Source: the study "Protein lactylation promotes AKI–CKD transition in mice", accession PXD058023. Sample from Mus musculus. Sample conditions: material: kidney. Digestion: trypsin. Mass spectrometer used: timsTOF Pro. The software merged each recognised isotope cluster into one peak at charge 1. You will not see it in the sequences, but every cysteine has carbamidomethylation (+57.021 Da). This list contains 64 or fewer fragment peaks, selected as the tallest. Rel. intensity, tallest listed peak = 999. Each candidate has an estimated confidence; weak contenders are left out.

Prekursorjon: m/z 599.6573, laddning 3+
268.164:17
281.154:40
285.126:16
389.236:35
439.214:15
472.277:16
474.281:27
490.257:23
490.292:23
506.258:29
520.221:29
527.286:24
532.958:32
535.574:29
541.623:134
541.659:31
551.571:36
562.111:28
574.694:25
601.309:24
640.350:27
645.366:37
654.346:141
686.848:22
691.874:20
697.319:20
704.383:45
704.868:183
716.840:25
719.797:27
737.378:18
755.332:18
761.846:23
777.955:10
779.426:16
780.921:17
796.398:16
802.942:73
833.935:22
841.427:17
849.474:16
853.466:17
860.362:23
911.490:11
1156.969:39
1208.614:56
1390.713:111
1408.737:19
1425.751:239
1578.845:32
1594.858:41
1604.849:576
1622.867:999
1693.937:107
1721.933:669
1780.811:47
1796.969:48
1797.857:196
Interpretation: KPM[+15.9949]VLGHEAAGTVTK[+86.0368]VG
Confidence: weak, 40%
Fragment annotation:
389.236 y3+
490.292 y4+
779.426 b7+
490.257 b9++
1208.614 b12+
654.346 b13++
1408.737 b14+
704.868 b14++
1622.867 b15+
1721.933 b16+
472.277 y4-H2O+
704.383 y14-NH3++
1390.713 b14-H2O+
1604.849 b15-H2O+
1693.937 a16+
1796.969 prec+